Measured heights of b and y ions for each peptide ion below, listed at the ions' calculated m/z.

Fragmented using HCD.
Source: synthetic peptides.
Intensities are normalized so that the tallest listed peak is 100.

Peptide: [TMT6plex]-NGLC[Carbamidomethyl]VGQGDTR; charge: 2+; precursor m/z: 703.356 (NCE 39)
175.119 (21) "y1"
276.167 (100) "y2"
344.213 (9) "b1"
391.194 (1) "y3"
401.235 (8) "b2"
448.215 (1) "y4"
514.319 (11) "b3"
633.295 (4) "y6"
674.349 (18) "b4"
732.363 (3) "y7"
773.418 (6) "b5"
830.439 (5) "b6"
892.394 (3) "y8"
958.498 (4) "b7"
1005.478 (2) "y9"
1015.519 (1) "b8"
1062.500 (4) "y10"
1130.546 (15) "b9"

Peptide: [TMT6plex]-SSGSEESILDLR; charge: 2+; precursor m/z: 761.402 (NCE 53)
175.119 (86) "y1"
288.203 (100) "y2"
317.202 (20) "b1"
404.234 (9) "b2"
461.256 (11) "b3"
548.288 (14) "b4"
677.330 (21) "b5"
806.373 (17) "b6"
893.405 (9) "b7"

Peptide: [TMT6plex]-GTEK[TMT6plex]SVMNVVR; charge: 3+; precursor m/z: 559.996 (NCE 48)
175.119 (100) "y1"
274.187 (14) "y2"
287.192 (12) "b1"
373.256 (4) "y3"
388.239 (14) "b2"
437.774 (19) "b4(2+)"
481.290 (46) "b5(2+)"
487.299 (9) "y4"
530.824 (20) "b6(2+)"
596.344 (7) "b7(2+)"
618.339 (9) "y5"
653.365 (8) "b8(2+)"
717.408 (8) "y6"
804.440 (13) "y7"

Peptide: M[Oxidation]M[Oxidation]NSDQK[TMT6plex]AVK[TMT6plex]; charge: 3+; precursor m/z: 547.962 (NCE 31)
295.078 (21) "b2"
376.276 (46) "y1"
409.121 (4) "b3"
452.323 (39) "y4(2+)"
475.344 (32) "y2"
496.153 (5) "b4"
516.352 (37) "y5(2+)"
546.381 (40) "y3"
573.866 (39) "y6(2+)"
584.270 (6) "b8(2+)"
611.180 (5) "b5"
617.382 (54) "y7(2+)"
633.805 (3) "b9(2+)"
674.403 (100) "y8(2+)"
747.921 (15) "y9(2+)"

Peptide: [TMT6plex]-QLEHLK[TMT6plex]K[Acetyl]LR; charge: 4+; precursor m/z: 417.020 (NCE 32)
175.119 (9) "y1"
288.203 (3) "y2"
355.908 (29) "y6(3+)"
358.229 (38) "b1"
369.211 (28) "b4(2+)"
403.257 (8) "b6(3+)"
408.287 (57) "y4(2+)"
425.753 (2) "b5(2+)"
436.617 (1) "y8(3+)"
458.309 (8) "y3"
459.959 (5) "b7(3+)"
464.829 (100) "y5(2+)"
471.313 (35) "b2"
497.653 (3) "b8(3+)"
533.358 (66) "y6(2+)"
597.880 (11) "y7(2+)"
600.355 (43) "b3"
654.422 (4) "y8(2+)"
737.414 (4) "b4"

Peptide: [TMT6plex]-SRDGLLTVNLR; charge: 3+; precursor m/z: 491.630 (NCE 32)
175.119 (41) "y1"
237.155 (9) "b2(2+)"
288.203 (6) "y2"
294.669 (41) "b3(2+)"
301.685 (3) "y5(2+)"
323.180 (9) "b4(2+)"
358.227 (4) "y6(2+)"
379.722 (8) "b5(2+)"
402.246 (16) "y3"
436.264 (15) "b6(2+)"
486.787 (36) "b7(2+)"
501.314 (30) "y4"
536.322 (35) "b8(2+)"
578.844 (1) "y10(2+)"
588.330 (2) "b3"
593.343 (100) "b9(2+)"
602.362 (66) "y5"
649.885 (27) "b10(2+)"
715.446 (31) "y6"
758.436 (4) "b5"
828.530 (5) "y7"
871.520 (1) "b6"
885.552 (19) "y8"
972.568 (3) "b7"
1000.579 (4) "y9"
1185.679 (4) "b9"

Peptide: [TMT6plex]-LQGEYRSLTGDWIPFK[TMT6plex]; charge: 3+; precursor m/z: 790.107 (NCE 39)
310.702 (14) "y3(2+)"
343.254 (16) "b1"
376.276 (43) "y1"
471.313 (7) "b2"
488.774 (6) "b6(2+)"
523.344 (15) "y2"
528.334 (3) "b3"
532.290 (2) "b7(2+)"
620.397 (100) "y3"
639.356 (1) "b9(2+)"
657.377 (13) "b4"
667.867 (1) "b10(2+)"
725.380 (74) "b11(2+)"
733.481 (5) "y4"
818.420 (13) "b12(2+)"
820.440 (3) "b5"
856.472 (5) "y12(2+)"
874.962 (6) "b13(2+)"
919.560 (7) "y5"
949.504 (1) "y14(2+)"
1013.533 (2) "y15(2+)"
1449.754 (3) "b11"

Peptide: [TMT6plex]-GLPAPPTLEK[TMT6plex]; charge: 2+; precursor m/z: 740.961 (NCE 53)
287.192 (100) "b1"
376.276 (15) "y1"
400.276 (40) "b2"
497.328 (5) "b3"
505.318 (8) "y2"
568.366 (5) "b4"
618.402 (5) "y3"
719.450 (4) "y4"
816.503 (4) "y5"
913.556 (2) "y6"

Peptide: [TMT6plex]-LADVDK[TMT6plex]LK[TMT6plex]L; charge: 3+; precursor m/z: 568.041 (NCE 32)
480.355 (100) "y4(2+)"
529.318 (33) "b3"
587.402 (50) "y6(2+)"
680.434 (17) "y8(2+)"
743.414 (17) "b5"

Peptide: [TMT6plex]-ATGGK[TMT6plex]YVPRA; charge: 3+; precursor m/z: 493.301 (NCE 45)
246.156 (3) "y2"
301.207 (24) "b1"
343.209 (25) "y3"
402.255 (11) "b2"
437.282 (100) "b5(2+)"
442.277 (8) "y4"
459.276 (11) "b3"
516.298 (10) "b4"
518.813 (56) "b6(2+)"
538.824 (4) "y8(2+)"
568.347 (16) "b7(2+)"
589.348 (19) "y9(2+)"
605.341 (8) "y5"

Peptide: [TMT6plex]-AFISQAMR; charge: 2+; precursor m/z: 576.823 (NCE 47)
175.119 (85) "y1"
301.207 (70) "b1"
306.159 (10) "y2"
377.197 (9) "y3"
448.276 (100) "b2"
505.255 (6) "y4"
592.287 (12) "y5"
648.392 (30) "b4"
705.371 (6) "y6"
776.450 (14) "b5"
847.488 (3) "b6"
852.440 (6) "y7"

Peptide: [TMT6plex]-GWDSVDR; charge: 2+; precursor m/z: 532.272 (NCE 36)
175.119 (100) "y1"
287.192 (8) "b1"
290.146 (2) "y2"
473.271 (8) "b2"
476.246 (61) "y4"
588.298 (73) "b3"
591.273 (5) "y5"
675.330 (44) "b4"
774.398 (13) "b5"
777.353 (6) "y6"
889.425 (58) "b6"

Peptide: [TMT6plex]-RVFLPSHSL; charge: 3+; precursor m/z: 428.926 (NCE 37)
110.071 (100) "immonium H"
132.102 (19) "y1"
193.639 (6) "b1(2+)"
219.134 (13) "y2"
316.708 (7) "b3(2+)"
373.250 (23) "b4(2+)"
386.271 (5) "b1"
421.776 (26) "b5(2+)"
465.292 (60) "b6(2+)"
533.822 (2) "b7(2+)"
632.408 (4) "b3"
745.492 (9) "b4"
929.577 (6) "b6"